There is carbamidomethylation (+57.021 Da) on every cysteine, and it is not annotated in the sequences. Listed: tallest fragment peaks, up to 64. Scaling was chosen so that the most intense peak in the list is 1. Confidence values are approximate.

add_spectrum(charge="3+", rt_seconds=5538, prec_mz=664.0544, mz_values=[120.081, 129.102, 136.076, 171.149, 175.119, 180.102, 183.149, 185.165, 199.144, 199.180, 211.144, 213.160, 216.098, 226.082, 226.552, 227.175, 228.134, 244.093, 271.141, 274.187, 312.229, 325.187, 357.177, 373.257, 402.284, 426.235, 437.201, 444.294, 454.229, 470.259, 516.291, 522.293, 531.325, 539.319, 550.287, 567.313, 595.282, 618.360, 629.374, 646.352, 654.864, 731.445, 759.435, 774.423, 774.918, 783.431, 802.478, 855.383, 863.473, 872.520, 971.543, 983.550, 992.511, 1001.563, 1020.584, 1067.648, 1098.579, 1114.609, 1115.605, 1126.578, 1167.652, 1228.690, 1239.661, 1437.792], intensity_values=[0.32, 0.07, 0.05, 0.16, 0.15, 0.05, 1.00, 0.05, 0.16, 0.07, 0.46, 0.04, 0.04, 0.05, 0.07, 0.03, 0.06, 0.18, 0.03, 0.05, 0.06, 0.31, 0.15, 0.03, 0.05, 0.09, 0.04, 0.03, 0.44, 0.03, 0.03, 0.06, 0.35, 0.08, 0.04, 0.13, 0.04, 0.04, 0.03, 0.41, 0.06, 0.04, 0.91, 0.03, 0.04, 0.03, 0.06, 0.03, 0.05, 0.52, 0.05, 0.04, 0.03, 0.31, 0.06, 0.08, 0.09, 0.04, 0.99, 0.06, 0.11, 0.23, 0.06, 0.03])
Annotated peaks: 120.081 (imm(F)), 129.102 (y1-H2O), 171.149 (a2), 199.144 (b2), 312.229 (b3), 402.284 (y3), 618.360 (y5), 731.445 (y6), 774.423 (y14-H2O²⁺), 774.918 (y14-NH3²⁺), 783.431 (y14²⁺), 802.478 (y7), 1020.584 (y9), 1167.652 (y10), 1437.792 (y13)
Leading candidate: VVLIQNGVFFAALTDVRK
Reliability: 90%
Mods: none | Precursor mass error: +0.1 ppm | Cleavages seen: 10 of 17 | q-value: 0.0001 | Protein match: Sulfur relay protein TusB/DsrH (Ferpe_0827, H9UBQ0) | Precursor neutral mass: 1989.141 Da

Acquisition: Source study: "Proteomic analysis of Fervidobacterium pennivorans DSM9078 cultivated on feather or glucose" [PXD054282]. Taxonomy: Fervidobacterium pennivorans DSM 9078. The sample: strain: DSM 9078; genome: CP003260. For digestion, trypsin was used. Acquisition instrument: Orbitrap Exploris 480.